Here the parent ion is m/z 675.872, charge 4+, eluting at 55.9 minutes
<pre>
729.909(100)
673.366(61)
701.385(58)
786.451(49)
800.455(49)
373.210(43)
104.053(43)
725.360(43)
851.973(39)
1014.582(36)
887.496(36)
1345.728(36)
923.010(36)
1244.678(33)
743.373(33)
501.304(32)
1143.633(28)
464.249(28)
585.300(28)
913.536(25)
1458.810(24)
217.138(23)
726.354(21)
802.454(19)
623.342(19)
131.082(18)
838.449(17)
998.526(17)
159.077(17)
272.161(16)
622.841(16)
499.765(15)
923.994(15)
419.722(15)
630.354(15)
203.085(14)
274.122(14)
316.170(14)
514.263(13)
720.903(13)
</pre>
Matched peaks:
ion	m/z
y3	373.210
y4	501.304
y5	630.354
y6	701.385
y7	800.455
y8	913.536
y9	1014.582
y10	1143.633
y11	1244.678
y11++	622.841
y12	1345.728
y12++	673.366
y13	1458.810
y13++	729.909
y14++	786.451
y15++	851.973
y16++	887.496
y17++	923.010
b2	159.077
b3	272.161
b5	514.263
b6	585.300
b8	743.373
b11	998.526
y13-H2O++	720.903
b8-H2O	725.360
b9-H2O	838.449
a2	131.082
internal AM	203.085
internal AAM	274.122
internal AMI	316.170
immonium M	104.053
y11++ iso1	623.342
First choice: SALQNAASIAAMILTTETLVAEKPEK
Estimated probability: 99%
Mods: none
Molecular formula: C117H202N30O40S
Explained intensity: 88%
Bonds covered: 20 of 25
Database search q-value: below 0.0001
Measured neutral mass: 2699.459 Da
Stretches of unproven order: S1-A2, Q4-N5, A7-S8, P24-K26

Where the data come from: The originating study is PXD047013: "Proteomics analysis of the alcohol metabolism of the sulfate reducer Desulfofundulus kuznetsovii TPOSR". Sample source (organism): Desulfofundulus sp. TPOSR. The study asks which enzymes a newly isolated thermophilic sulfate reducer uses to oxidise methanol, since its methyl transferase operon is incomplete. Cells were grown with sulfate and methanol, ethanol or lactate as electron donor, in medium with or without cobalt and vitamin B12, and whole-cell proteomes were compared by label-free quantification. Experimental condition: strain: TPOSR (DSM 110707); genome: GCF_011393055.1; material: cells; treatment: lactate (20 mM) as electron donor; time: mid-exponential phase. Digestion protease: trypsin. Run on Orbitrap Exploris 480, fragmented with HCD.